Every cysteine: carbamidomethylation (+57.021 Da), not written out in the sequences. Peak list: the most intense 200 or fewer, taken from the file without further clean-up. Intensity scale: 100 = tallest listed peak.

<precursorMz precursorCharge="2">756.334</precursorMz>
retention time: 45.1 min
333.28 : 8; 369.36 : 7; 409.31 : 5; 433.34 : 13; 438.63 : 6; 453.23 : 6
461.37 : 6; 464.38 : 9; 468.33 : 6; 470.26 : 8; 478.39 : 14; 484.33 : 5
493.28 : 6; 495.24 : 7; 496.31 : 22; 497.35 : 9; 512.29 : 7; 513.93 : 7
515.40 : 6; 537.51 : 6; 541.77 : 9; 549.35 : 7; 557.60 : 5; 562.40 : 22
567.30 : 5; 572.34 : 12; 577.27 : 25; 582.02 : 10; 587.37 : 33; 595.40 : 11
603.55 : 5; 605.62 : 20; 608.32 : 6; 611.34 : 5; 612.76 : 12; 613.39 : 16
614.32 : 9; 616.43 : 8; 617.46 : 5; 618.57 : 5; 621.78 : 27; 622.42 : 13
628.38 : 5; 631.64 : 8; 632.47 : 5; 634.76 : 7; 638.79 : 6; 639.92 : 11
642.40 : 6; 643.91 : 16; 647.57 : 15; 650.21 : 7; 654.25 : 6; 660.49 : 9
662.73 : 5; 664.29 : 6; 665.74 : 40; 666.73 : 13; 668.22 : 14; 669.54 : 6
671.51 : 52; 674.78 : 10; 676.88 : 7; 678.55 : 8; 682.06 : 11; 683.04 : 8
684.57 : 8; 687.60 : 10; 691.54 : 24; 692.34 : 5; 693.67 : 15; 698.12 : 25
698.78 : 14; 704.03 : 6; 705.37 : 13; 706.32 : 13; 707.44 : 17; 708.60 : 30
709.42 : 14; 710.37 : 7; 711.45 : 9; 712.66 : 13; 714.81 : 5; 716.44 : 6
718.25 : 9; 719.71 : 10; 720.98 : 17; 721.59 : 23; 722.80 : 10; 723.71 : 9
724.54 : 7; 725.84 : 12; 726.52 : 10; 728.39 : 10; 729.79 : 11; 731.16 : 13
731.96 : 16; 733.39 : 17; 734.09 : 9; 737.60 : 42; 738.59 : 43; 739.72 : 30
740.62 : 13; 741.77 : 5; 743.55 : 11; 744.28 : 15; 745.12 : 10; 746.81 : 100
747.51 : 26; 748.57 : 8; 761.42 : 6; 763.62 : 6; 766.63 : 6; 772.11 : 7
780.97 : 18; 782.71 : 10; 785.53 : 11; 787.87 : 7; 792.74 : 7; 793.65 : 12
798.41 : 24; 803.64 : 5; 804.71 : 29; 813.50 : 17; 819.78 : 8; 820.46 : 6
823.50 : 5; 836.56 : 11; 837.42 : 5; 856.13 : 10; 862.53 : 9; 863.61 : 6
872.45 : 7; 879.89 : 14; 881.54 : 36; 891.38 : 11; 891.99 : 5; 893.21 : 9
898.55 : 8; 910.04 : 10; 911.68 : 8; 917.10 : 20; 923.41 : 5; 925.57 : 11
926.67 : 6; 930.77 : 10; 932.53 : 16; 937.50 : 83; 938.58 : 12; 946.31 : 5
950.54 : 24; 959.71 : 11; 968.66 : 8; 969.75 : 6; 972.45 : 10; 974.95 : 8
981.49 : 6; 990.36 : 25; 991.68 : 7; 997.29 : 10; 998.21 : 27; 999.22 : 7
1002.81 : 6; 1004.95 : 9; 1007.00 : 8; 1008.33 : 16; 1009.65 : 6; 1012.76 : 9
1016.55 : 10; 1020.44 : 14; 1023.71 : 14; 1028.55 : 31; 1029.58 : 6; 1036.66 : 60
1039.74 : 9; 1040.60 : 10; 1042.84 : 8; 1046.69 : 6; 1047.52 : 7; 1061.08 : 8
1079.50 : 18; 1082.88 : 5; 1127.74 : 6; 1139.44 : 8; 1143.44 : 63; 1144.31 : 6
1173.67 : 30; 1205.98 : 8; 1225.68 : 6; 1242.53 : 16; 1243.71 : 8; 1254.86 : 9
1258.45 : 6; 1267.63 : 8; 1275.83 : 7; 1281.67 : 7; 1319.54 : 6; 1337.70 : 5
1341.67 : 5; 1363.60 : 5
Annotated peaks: 433.34 [y3], 562.40 [y4], 709.42 [y5], 881.54 [y7], 1028.55 [y8], 1143.44 [y9], 1242.53 [y10], 1341.67 [y11], 671.51 [y11++], 369.36 [b4], 484.33 [b5], 950.54 [b9], 1079.50 [b10], 1337.70 [b12], 613.39 [b6-H2O], 932.53 [b9-H2O], 747.51 [prec-H2O++], 710.37 [y5 isotope], 1029.58 [y8 isotope], 1144.31 [y9 isotope], 1243.71 [y10 isotope]
Likeliest peptide: GLVVDM[Oxidation]N[Deamidated]GFEEER
Certainty: 95%
Modifications: oxidation on M6 and deamidation on N7
Elemental formula: C63H98N16O25S
Calculated monoisotopic mass: 1510.6610 Da
Share of listed intensity explained: 16%
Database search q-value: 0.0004
From protein: Alanine--tRNA ligase, cytoplasmic (Aars1, Q8BGQ7)
Species: Mus musculus
Precursor neutral mass: 1510.653 Da

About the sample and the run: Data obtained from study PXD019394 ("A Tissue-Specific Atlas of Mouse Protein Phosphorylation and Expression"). The origin of the sample is Mus musculus. Recorded for this sample: run type: fraction series; material: brain; extract: whole proteome, in-gel tryptic digest; fraction: 5. The digestion used trypsin. Instrument = LTQ Orbitrap; fragmentation = CID. Low-resolution MS/MS; allow 0.5 m/z on fragment masses.